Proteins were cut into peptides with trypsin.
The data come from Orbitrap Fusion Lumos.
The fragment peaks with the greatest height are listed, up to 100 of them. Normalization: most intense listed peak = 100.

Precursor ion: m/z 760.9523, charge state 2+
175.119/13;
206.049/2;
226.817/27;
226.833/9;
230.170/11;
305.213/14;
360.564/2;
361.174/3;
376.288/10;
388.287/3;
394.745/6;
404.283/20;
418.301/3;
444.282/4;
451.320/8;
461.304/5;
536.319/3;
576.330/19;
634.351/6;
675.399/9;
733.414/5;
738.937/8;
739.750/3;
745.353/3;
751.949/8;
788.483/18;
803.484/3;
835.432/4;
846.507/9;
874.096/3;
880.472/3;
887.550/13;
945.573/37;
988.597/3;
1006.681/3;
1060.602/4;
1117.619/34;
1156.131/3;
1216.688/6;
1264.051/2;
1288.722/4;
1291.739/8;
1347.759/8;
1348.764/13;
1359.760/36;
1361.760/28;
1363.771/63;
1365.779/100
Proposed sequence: [TMTpro]-VGDVLVTTASVR 0.99
PTMs: a TMTpro tag on the N-terminus
Elemental formula: C60[13C]7H118N16[15N]2O21
Precursor mass error: +0.4 ppm
Peptide ends: one end was not made by the enzyme
Order taken from the database: T8-V11
Fragment matches: 175.119 -> y1, 305.213 -> intact tag, 361.174 -> internal TTAS, 376.288 -> a1, 404.283 -> b1, 461.304 -> b2, 576.330 -> b3, 634.351 -> y6, 675.399 -> b4, 733.414 -> y7, 751.949 -> prec-H2O²⁺, 788.483 -> b5, 846.507 -> y8, 887.550 -> b6, 945.573 -> y9, 988.597 -> b7, 1060.602 -> y10, 1117.619 -> y11